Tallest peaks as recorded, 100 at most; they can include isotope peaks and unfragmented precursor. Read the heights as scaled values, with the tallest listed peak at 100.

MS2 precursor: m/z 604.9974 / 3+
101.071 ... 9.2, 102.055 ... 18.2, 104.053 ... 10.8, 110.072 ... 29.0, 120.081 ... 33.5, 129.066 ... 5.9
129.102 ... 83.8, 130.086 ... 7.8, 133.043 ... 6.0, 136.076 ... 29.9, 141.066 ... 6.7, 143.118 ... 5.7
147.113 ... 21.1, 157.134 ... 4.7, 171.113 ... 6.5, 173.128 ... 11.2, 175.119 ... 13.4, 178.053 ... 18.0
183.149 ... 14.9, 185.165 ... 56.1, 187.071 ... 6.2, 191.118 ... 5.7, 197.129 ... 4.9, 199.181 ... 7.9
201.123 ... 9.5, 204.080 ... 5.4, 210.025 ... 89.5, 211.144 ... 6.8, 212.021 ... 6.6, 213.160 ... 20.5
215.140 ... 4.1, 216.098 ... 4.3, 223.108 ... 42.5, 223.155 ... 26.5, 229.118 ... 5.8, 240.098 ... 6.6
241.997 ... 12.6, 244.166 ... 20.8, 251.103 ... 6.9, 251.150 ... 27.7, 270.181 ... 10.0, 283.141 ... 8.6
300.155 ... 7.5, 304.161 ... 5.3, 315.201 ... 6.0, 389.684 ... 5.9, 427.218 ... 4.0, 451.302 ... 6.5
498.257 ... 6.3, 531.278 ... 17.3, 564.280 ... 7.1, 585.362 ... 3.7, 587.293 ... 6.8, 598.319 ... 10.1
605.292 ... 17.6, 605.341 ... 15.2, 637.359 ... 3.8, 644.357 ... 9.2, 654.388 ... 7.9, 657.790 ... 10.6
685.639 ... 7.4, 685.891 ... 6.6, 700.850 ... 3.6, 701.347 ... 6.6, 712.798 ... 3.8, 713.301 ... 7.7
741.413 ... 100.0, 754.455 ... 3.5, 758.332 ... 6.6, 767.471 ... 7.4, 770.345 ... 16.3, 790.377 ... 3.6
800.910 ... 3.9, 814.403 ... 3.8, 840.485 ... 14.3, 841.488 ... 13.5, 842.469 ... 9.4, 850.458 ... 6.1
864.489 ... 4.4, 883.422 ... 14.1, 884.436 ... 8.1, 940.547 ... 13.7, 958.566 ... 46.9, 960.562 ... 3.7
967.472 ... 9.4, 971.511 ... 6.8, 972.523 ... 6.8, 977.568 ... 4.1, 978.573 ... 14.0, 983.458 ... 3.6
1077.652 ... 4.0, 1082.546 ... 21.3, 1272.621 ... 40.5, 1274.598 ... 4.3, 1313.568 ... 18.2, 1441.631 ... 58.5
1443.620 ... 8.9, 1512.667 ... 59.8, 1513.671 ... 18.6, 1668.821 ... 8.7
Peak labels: y1 147.113; y2 244.166; y3 315.201; y5 531.278; y6 644.357; y7 741.413; y8 842.469; y12 1272.621; y13 2+ 700.850; y15 2+ 800.910; y16 2+ 850.458; b2 213.160; b8 840.485; b9 971.511; y1-H2O 129.102; y1-NH3 130.086; y4-NH3 427.218; a2 185.165; int(PLSEA) 498.257; immonium E 102.055; immonium M 104.053; b8 isotope 841.488; b9 isotope 972.523
First choice: LVSLKPSDMTPLSEAPK
Confidence in the match: 0.99
Modified residues: none; Precursor mass error: +0.0 ppm; Source protein: Coronin (ACA1_369320, L8GYZ1); Protein positions: 876-892; Measured neutral mass: 1811.970 Da

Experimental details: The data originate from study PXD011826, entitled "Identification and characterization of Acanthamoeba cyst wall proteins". Species of origin: Acanthamoeba castellanii str. Neff. Proteins were subjected to digestion with trypsin.